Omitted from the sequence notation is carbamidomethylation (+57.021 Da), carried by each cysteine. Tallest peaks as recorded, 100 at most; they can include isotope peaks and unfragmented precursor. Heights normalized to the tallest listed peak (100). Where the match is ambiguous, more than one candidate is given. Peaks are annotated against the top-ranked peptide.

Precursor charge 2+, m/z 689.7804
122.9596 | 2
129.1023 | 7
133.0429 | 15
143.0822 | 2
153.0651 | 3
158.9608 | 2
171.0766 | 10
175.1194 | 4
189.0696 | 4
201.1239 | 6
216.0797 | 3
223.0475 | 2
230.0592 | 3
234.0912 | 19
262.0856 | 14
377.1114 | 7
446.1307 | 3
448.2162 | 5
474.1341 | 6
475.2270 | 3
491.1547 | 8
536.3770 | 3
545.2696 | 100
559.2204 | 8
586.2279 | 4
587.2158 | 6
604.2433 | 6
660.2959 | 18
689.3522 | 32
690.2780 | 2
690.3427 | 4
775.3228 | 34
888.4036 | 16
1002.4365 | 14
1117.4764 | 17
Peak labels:
m/z 448.2162: y4
m/z 545.2696: y5
m/z 660.2959: y6
m/z 775.3228: y7
m/z 888.4036: y8
m/z 1002.4365: y9
m/z 1117.4764: y10
m/z 262.0856: b2
m/z 377.1114: b3
m/z 491.1547: b4
m/z 604.2433: b5
m/z 474.1341: b4-NH3
m/z 586.2279: b5-H2O
m/z 587.2158: b5-NH3
m/z 133.0429: a1
m/z 234.0912: a2
Candidate sequences:
  CTDNLDDPSRAD (0.99)
Modifications: only the fixed ones
Monoisotopic mass: 1377.5467 Da
Cleavages seen: 7 of 11
Cleavage: one end was not made by the enzyme

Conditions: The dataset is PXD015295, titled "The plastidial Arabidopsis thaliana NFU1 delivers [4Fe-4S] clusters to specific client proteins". The sample is from Arabidopsis thaliana. The digest was prepared with trypsin. Instrument = Q Exactive. Fragments with a clear isotope pattern were recalculated as singly charged ions.